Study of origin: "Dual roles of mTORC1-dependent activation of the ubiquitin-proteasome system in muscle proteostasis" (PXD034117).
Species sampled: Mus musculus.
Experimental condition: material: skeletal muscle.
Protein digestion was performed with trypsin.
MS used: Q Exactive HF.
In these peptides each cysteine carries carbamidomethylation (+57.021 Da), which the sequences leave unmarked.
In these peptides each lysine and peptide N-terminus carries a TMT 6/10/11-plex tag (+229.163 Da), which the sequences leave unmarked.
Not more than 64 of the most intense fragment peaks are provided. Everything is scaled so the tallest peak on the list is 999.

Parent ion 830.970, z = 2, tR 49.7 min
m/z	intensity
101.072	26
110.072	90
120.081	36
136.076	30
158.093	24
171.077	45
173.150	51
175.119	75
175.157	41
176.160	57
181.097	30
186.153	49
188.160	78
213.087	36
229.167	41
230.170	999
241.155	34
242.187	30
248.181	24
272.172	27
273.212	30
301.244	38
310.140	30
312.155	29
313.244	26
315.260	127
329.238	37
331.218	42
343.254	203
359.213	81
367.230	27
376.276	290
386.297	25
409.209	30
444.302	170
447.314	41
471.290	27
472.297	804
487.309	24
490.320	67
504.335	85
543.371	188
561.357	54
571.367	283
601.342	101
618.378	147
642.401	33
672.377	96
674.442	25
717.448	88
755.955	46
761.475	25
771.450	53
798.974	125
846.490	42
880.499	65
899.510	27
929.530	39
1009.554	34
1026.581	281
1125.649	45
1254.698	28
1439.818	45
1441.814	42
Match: LEVPM[+15.9949]EVNQK - 99%
Explained intensity: 68%
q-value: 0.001
Protein: Basal cell adhesion molecule (Bcam, Q9R069)
Observed mass: 1659.925 Da
Residues the ladder does not order: P4-M5
Peaks accounted for:
101.072	26	Q immonium
110.072	90	?
120.081	36	?
136.076	30	?
158.093	24	?
171.077	45	?
173.150	51	?
175.119	75	?
175.157	41	?
176.160	57	?
181.097	30	?
186.153	49	?
188.160	78	?
213.087	36	?
229.167	41	?
230.170	999	tag ion
241.155	34	?
242.187	30	?
248.181	24	?
272.172	27	?
273.212	30	?
301.244	38	?
310.140	30	?
312.155	29	?
313.244	26	?
315.260	127	a1
329.238	37	?
331.218	42	?
343.254	203	b1
359.213	81	?
367.230	27	?
376.276	290	y1
386.297	25	?
409.209	30	?
444.302	170	a2
447.314	41	?
471.290	27	?
472.297	804	b2
487.309	24	y2-NH3
490.320	67	?
504.335	85	y2
543.371	188	a3
561.357	54	?
571.367	283	b3
601.342	101	?
618.378	147	y3
642.401	33	?
672.377	96	?
674.442	25	?
717.448	88	y4
755.955	46	?
761.475	25	?
771.450	53	?
798.974	125	parent-CH4SO^2
846.490	42	y5
880.499	65	b6-CH4SO
899.510	27	?
929.530	39	y6-CH4SO
1009.554	34	?
1026.581	281	y7-CH4SO
1125.649	45	y8-CH4SO
1254.698	28	y9-CH4SO
1439.818	45	?
1441.814	42	?